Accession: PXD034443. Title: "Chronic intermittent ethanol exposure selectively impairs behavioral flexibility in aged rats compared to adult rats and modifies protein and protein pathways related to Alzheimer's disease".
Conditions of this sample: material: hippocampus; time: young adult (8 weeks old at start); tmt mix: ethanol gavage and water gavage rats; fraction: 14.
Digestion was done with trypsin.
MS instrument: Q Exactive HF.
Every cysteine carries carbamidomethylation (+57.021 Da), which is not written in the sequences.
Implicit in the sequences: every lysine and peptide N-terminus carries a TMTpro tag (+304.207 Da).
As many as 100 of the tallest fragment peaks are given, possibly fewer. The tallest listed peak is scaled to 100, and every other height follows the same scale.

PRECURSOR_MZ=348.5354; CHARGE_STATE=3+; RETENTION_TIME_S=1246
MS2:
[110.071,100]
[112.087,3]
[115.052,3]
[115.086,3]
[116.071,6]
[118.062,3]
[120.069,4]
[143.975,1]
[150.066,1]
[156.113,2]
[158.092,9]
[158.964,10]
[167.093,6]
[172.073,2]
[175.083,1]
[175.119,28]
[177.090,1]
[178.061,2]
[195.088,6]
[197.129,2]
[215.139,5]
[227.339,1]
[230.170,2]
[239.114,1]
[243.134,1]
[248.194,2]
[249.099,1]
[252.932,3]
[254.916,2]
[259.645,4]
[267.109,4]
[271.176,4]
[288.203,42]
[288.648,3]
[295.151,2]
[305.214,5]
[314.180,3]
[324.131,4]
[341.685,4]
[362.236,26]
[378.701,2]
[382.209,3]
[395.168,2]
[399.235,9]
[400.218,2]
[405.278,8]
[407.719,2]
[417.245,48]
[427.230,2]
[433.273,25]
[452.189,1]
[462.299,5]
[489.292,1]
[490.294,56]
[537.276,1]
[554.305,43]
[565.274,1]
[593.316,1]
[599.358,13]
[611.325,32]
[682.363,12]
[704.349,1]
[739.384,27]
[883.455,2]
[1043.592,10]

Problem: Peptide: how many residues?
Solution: The peptide has 7 residues.

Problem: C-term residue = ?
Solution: Arginine [R].

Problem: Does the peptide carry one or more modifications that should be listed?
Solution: No, there is none to report.

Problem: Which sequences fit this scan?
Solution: GAGHEIR, very high

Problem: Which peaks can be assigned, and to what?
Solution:
175.119,y1+ +R
288.203,y2+ +I
417.245,y3+ +E
554.305,y4+ +H
611.325,y5+ +G
682.363,y6+ +A
341.685,y6++
362.236,b1+ +G
433.273,b2+ +A
490.294,b3+ +G
314.180,b4++ +H
378.701,b5++ +E
158.092,y1-NH3+
271.176,y2-NH3+
399.235,y3-H2O+
400.218,y3-NH3+
537.276,y4-NH3+
593.316,y5-H2O+
405.278,a2+
462.299,a3+
1043.592,prec+
167.093,int. GH-CO
195.088,int. GH
215.139,int. EI-CO
239.114,int. HE-CO
243.134,int. EI
249.099,int. HE-H2O
267.109,int. HE
324.131,int. GHE
395.168,int. AGHE
110.071,imm. H
112.087,imm. R-NH3
305.214,tag ion